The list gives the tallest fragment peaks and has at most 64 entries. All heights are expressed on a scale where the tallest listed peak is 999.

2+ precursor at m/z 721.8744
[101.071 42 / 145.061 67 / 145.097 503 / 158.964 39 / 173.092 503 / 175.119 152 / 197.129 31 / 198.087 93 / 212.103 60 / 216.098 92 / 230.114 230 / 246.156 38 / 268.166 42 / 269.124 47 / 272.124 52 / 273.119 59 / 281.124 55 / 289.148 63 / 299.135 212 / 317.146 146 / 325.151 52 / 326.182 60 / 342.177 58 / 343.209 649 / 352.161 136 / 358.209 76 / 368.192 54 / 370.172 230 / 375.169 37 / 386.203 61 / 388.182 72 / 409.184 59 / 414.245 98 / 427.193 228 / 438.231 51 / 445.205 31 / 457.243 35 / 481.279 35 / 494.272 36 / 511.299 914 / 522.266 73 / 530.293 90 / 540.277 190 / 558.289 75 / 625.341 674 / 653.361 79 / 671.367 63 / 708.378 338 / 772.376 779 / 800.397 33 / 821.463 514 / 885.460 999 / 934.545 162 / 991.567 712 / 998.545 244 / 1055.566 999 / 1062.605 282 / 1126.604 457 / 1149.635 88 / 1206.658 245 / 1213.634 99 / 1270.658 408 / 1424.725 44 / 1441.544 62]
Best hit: TAGSAGLLM(ox)NPAPAR, near certain
PTMs: oxidation on M9
Molecular formula: C60H103N19O20S
Calculated mass: 1441.7347 Da
Bonds covered: 13 of 14
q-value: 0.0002
Species: Nitrososphaera viennensis
What each peak is:
- y1, 175.12
- y2, 246.16
- y3, 343.21
- y4, 414.25
- y5, 511.30
- y6, 625.34
- y7, 772.38
- y8, 885.46
- y9, 998.55
- y10, 1055.57
- y11, 1126.60
- y12, 1213.63
- y13, 1270.66
- b2, 173.09
- b3, 230.11
- b4, 317.15
- b5, 388.18
- b6, 445.21
- b7, 558.29
- b8, 671.37
- y3-NH3, 326.18
- y5-NH3, 494.27
- y7-CH4SO, 708.38
- y8-CH4SO, 821.46
- y9-CH4SO, 934.55
- y10-CH4SO, 991.57
- y11-CH4SO, 1062.61
- y12-CH4SO, 1149.64
- y13-CH4SO, 1206.66
- b3-H2O, 212.10
- b4-H2O, 299.14
- b5-H2O, 370.17
- b6-H2O, 427.19
- b7-H2O, 540.28
- b8-H2O, 653.36
- b9-H2O, 800.40
- a2, 145.10
- a4, 289.15
- a7, 530.29
- int GS, 145.06
- int AGS-H2O, 198.09
- int AGS, 216.10
- int GSAG, 273.12
- int LM(ox)N, 375.17

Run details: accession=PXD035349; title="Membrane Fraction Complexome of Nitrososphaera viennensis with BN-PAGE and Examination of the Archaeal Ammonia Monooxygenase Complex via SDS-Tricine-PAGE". This sample is of Nitrososphaera viennensis EN76 origin. Sample conditions: strain: EN76; material: membrane fraction; medium: freshwater medium with ammonium chloride and pyruvate; setting: continuous bioreactor culture; extract: n-dodecyl-beta-D-maltoside solubilised membrane proteins, gel bands. Proteins were cut into peptides with trypsin. Spectra were acquired on Q Exactive HF. These are deconvoluted peaks, so an ion of higher charge, the precursor included, can appear at its 1+ m/z.